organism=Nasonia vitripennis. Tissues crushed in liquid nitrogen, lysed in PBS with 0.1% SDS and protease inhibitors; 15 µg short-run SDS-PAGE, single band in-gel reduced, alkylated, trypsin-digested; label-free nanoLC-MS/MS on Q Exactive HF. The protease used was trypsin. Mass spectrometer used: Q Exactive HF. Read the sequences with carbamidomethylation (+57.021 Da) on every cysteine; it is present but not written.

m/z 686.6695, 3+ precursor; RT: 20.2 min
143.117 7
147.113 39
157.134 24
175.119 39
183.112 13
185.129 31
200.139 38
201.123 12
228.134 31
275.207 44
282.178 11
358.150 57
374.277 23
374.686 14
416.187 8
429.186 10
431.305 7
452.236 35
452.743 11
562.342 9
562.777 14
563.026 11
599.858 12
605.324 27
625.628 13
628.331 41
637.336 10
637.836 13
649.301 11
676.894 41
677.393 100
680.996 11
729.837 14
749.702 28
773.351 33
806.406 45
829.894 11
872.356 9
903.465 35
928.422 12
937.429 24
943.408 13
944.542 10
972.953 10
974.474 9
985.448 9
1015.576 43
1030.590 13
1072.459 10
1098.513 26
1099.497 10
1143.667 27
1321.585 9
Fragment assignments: {"y1 +R": 175.12, "y3 +KK": 431.31, "y4 +M": 562.34, "y6 +ED": 806.41, "y7 +P": 903.47, "y7++": 452.24, "y11": 1321.59, "y12++ +H": 729.84, "y13++ +S": 773.35, "y14++ +L": 829.89, "y16++ +TN": 937.43, "y17++ +A": 972.95, "b2 +LA": 185.13, "y16-H2O++": 928.42, "a2": 157.13, "p-NH3+++": 681.00}
Proposed sequence: LATNLSHDESSPEDMKKR (prob. 99%)
Calculated monoisotopic mass: 2056.9848 Da; Error: +0.9 ppm; Share of listed intensity explained: 30%; Bond coverage: 11 of 17; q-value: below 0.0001; Organism: Nasonia vitripennis; Stretches of unproven order: T3-N4, D8-S11, E13-D14